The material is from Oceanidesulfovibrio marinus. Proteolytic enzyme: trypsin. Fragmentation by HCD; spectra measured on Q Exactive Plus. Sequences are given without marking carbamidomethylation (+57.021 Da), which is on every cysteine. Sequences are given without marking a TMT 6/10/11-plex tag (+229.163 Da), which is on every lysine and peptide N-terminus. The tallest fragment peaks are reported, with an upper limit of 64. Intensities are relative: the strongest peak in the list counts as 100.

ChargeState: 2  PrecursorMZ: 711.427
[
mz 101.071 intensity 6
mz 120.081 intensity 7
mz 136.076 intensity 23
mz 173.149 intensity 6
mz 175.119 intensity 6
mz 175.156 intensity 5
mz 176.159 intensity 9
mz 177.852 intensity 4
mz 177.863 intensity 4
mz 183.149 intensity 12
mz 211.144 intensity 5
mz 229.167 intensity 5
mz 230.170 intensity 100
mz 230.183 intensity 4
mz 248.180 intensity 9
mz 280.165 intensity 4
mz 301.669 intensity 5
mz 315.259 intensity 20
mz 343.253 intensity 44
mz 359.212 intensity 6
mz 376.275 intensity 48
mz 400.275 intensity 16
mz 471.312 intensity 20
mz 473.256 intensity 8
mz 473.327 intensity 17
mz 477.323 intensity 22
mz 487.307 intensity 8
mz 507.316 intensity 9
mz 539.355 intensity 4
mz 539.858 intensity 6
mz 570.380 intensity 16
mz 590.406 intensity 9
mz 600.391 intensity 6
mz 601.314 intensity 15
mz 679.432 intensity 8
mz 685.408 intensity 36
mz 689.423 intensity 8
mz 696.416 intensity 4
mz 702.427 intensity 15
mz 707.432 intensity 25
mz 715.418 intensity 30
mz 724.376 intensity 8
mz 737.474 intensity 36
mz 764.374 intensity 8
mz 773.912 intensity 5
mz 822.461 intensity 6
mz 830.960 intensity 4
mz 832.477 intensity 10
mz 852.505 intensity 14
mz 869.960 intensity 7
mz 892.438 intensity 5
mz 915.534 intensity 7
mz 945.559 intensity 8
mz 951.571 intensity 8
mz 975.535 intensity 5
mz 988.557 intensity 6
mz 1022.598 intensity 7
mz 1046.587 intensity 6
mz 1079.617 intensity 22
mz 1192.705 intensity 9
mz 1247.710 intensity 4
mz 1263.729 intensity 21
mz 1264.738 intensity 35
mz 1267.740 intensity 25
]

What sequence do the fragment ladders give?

The precursor appears at m/z 711.427 with charge 2+; its neutral mass is 1420.839 Da.

y ions: C-terminus first, starting mass water plus a proton (19.018):
y1 376.275: +357.257 = K(+229.16)
y2 507.316: +131.041 = M
y4 707.432: +200.116 = perhaps L/I + S, or T + V (order unknown)
y5 822.461: +115.029 = D
Last y ion to MH+: 599.39 = an unresolved gap

Beginning at a proton (1.007), read the b ions from the N-terminus:
b1 343.253: +342.246 = L/I with the terminal +229.16
b2 400.275: +57.022 = G
b3 487.307: +87.032 = S
b4 600.391: +113.084 = L/I
b5 715.418: +115.027 = D
b7 915.534: +200.116 = perhaps L/I + S, or T + V (order unknown)
Difference between MH+ less water and the last b ion: 488.30 = perhaps K(+229.16) + M (order unknown)

Together the steps give LGSLD{200.116}MK, with each open stretch written as its mass. L stands for leucine or isoleucine, which have the same mass.

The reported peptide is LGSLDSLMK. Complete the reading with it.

200.116 Da is SL, whose residues add up to 200.116.
Calculated mass 1420.837 Da; observed 1420.839 Da.

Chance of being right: 99%
Identified fragments:
tag ion	230.17
a1+	315.26
b1+	343.25
y1+	376.28
b2+	400.28
b3+	487.31
y2+	507.32
b4+	600.39
y4-H2O+	689.42
y4+	707.43
b5+	715.42
y5+	822.46
b7+	915.53